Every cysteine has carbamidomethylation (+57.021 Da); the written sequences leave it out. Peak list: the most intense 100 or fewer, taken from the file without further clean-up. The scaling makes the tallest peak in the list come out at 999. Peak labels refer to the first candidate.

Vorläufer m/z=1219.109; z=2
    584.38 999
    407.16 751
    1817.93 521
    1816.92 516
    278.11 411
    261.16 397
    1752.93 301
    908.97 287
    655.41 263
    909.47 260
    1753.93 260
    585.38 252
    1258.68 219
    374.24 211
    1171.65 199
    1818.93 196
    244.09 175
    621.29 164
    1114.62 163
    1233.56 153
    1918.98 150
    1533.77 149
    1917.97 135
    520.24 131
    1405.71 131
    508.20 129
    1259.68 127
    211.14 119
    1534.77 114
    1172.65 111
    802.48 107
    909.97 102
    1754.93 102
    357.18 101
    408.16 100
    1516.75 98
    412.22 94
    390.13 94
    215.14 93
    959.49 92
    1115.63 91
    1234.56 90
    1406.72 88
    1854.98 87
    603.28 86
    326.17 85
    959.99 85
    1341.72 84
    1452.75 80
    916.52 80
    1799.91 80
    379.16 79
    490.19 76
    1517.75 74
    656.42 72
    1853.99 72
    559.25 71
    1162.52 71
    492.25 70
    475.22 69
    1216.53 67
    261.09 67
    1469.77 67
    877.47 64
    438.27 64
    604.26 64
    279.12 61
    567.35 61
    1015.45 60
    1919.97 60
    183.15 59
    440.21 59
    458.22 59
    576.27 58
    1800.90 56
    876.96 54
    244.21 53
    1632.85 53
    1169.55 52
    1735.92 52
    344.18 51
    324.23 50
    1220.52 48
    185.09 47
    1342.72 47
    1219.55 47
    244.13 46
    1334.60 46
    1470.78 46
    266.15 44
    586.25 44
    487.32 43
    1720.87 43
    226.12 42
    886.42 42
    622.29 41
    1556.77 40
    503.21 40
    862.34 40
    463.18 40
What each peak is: [(584.38, "y5"), (407.16, "b3"), (1817.93, "y17 M+1"), (1816.92, "y17"), (278.11, "b2"), (261.16, "y2"), (1752.93, "y17-CH4SO"), (908.97, "y17++"), (655.41, "y6"), (909.47, "y17++ M+1"), (1753.93, "y17-CH4SO M+1"), (585.38, "y5 M+1"), (1258.68, "y12"), (374.24, "y3"), (1171.65, "y11"), (1818.93, "y17 M+2"), (244.09, "int. NE"), (621.29, "b5"), (1114.62, "y10"), (1918.98, "y18 M+1"), (1533.77, "y14"), (1917.97, "y18"), (520.24, "b4"), (1405.71, "y13"), (1259.68, "y12 M+1"), (211.14, "int. PL"), (1534.77, "y14 M+1"), (1172.65, "y11 M+1"), (802.48, "y7"), (909.97, "y17++ M+2"), (1754.93, "y17-CH4SO M+2"), (357.18, "int. NEI"), (408.16, "b3 M+1"), (1516.75, "y14-NH3"), (412.22, "int. PSVQ"), (390.13, "b3-NH3"), (215.14, "int. IT"), (959.49, "y18++"), (1115.63, "y10 M+1"), (1406.72, "y13 M+1"), (603.28, "b5-H2O"), (326.17, "int. EIT-H2O"), (959.99, "y18++ M+1"), (1341.72, "y13-CH4SO"), (916.52, "y8"), (1799.91, "y17-NH3"), (379.16, "a3"), (1517.75, "y14-NH3 M+1"), (656.42, "y6 M+1"), (559.25, "int. PSVQM(ox)"), (492.25, "a4"), (261.09, "b2-NH3"), (1469.77, "y14-CH4SO"), (877.47, "y17-CH4SO++ M+1"), (438.27, "int. PLIN"), (604.26, "b5-NH3"), (279.12, "b2 M+1"), (567.35, "y5-NH3"), (1919.97, "y18 M+2"), (183.15, "int. PL-CO"), (458.22, "int. NEIT"), (1800.90, "y17-NH3 M+1"), (876.96, "y17-CH4SO++"), (1632.85, "y15"), (344.18, "int. EIT"), (324.23, "int. PLI"), (185.09, "int. PS"), (1342.72, "y13-CH4SO M+1"), (244.13, "y2-NH3"), (1470.78, "y14-CH4SO M+1"), (487.32, "y4"), (886.42, "b8-H2O"), (622.29, "b5 M+1"), (503.21, "b4-NH3")]
ID: YNEITPSVQM(ox)SGPTNFAPLINK
Est. probability: 0.99
PTMs: oxidation on M10
Formula: C108H169N27O35S
Theoretical neutral mass: 2436.1995 Da
Matched intensity: 87%
Bonds covered: 17 of 21
From protein: Copine, putative (EHI_140260, C4M474)
Precursor neutral mass: 2436.203 Da
Order not shown by the fragments: Y1-N2, P6-S7, P13-T14, N21-K22

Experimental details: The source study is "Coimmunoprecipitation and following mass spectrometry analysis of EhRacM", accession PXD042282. Taxon: Entamoeba histolytica HM-1:IMSS. Conditions of this sample: strain: HM-1:IMSS; material: trophozoites; genotype: empty vector (pEhEx-HA mock); treatment: DSP crosslinking; medium: BIS medium; extract: anti-HA co-immunoprecipitation eluate. Digestion: trypsin. The instrument was Orbitrap Fusion Lumos.